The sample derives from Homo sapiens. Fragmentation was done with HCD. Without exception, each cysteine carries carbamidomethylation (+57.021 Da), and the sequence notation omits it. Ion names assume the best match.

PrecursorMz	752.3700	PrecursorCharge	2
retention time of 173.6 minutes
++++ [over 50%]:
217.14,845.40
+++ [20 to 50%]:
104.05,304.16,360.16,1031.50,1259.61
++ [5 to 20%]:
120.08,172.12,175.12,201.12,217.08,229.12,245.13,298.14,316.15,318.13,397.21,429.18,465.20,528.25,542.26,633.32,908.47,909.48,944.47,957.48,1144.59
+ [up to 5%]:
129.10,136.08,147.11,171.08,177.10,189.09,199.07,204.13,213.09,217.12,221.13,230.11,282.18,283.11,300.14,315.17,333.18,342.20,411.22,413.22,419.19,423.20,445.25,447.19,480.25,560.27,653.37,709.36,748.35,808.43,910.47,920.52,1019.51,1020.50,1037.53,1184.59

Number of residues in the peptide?
Its length is 13 residues.

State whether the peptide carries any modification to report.
Yes, report deamidation on N3.

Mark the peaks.
175.12: y1; 304.16: y2; 419.19: y3; 633.32: y5; 748.35: y6; 845.40: y7; 423.20: y7^2+; 944.47: y8; 1031.50: y9; 1144.59: y10; 1259.61: y11; 245.13: b2; 360.16: b3; 560.27: b5; 542.26: b5-H2O; 217.14: a2; 189.09: internal DT-CO; 199.07: internal DT-H2O; 201.12: internal LS; 213.09: internal PD; 217.08: internal DT; 229.12: internal IN[Deamidated]; 298.14: internal N[Deamidated]LS-H2O; 316.15: internal N[Deamidated]LS; 342.20: internal IN[Deamidated]L; 104.05: imm M

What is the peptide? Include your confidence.
MIN[Deamidated]LSVPDTIDER (99%)

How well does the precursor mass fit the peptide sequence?
The calculated value is m/z 752.3716, and the resulting error is -2.1 ppm.

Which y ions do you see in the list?
y1, y2, y3, y5, y6, y7, y8, y9, y10 and y11.

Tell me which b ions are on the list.
b2, b3 and b5.